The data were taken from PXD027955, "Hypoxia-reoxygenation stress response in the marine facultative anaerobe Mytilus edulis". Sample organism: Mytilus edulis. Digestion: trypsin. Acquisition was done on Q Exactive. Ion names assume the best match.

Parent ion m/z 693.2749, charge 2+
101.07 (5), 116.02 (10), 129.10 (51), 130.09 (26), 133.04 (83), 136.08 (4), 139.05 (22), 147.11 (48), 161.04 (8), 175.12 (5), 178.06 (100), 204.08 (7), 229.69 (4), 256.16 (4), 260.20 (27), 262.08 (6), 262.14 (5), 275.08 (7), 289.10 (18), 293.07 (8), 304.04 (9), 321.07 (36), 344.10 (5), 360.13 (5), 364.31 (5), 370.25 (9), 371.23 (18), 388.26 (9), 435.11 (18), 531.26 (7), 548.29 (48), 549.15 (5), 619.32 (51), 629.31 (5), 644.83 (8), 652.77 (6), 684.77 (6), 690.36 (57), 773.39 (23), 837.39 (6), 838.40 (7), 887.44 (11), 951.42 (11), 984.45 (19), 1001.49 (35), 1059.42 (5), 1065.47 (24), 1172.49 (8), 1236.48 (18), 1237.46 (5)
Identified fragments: 147.11: y(1), 260.20: y(2), 388.26: y(3), 548.29: y(4), 619.32: y(5), 690.36: y(6), 837.39: y(7), 951.42: y(8), 1065.47: y(9), 321.07: b(2), 435.11: b(3), 549.15: b(4), 129.10: y(1)-18, 130.09: y(1)-17, 370.25: y(3)-18, 371.23: y(3)-17, 531.26: y(4)-17, 773.39: y(7)-64, 887.44: y(8)-64, 1001.49: y(9)-64, 133.04: a(1), 293.07: a(2), 684.77: precursor-17^2+, 262.08: int(NM[Oxidation]), 275.08: int(C[Carbamidomethyl]N), 289.10: int(C[Carbamidomethyl]Q), 360.13: int(AC[Carbamidomethyl]Q), 101.07: imm. Q
Best hit: C[Carbamidomethyl]C[Carbamidomethyl]NNM[Oxidation]AAC[Carbamidomethyl]QLK, near certain, 99%
Mods: carbamidomethylation on C1, carbamidomethylation on C2, oxidation on M5 and carbamidomethylation on C8 | Formula: C51H88N18O19S4 | Matched intensity: 71% | Bond coverage: 9 of 10 | Source protein: peptidylprolyl isomerase (MEDL_14787, A0A8S3QSY8) | Residues: 419-429 | Species: Mytilus edulis | Stretches of unproven order: none